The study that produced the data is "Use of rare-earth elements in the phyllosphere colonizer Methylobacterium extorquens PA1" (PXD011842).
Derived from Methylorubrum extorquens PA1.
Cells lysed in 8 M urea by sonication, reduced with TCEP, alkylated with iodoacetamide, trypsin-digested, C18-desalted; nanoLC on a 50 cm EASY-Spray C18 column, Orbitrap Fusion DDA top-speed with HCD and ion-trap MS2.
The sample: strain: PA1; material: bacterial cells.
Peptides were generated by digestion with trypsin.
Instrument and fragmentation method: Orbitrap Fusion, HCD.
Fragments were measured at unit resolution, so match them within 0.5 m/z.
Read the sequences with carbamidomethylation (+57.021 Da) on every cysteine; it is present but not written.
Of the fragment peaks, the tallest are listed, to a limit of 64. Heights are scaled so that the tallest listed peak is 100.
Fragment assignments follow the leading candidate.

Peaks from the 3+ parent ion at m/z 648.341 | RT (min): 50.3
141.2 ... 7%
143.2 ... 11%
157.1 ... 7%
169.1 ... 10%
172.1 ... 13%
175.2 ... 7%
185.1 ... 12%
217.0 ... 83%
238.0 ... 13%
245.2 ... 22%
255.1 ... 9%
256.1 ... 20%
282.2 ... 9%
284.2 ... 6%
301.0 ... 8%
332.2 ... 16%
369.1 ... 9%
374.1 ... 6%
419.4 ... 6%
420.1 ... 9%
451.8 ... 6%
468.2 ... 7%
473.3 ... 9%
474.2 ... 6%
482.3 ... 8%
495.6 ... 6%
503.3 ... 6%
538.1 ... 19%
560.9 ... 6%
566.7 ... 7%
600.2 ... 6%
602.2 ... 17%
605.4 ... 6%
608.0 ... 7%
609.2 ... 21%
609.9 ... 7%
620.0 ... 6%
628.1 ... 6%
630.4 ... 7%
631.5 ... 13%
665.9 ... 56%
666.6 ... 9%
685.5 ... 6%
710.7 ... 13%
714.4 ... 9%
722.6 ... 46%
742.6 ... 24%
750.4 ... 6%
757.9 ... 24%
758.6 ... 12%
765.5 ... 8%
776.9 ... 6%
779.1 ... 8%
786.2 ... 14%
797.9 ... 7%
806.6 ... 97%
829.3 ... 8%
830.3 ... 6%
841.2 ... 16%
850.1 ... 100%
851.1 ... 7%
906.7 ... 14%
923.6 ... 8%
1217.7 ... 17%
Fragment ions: {"473.3": "y4", "602.2": "y5", "765.5": "y6", "451.8": "y7++", "1217.7": "y10", "609.2": "y10++", "665.9": "y11++", "722.6": "y12++", "757.9": "y13++", "806.6": "y14++", "538.1": "y14+++", "850.1": "y15++", "906.7": "y16++", "245.2": "b2", "332.2": "b3", "841.2": "y15-H2O++", "217.0": "a2", "482.3": "b5-H2O or y12+++"}
Peptide: MLSPAILGEEHYEVARK, probability 99%
Modifications: none
Formula: C86H139N23O26S
Calculated monoisotopic mass: 1941.9982 Da
Share of listed intensity explained: 59%
Organism: Methylorubrum extorquens
Residues whose order the peaks leave open: G8-E10, V14-K17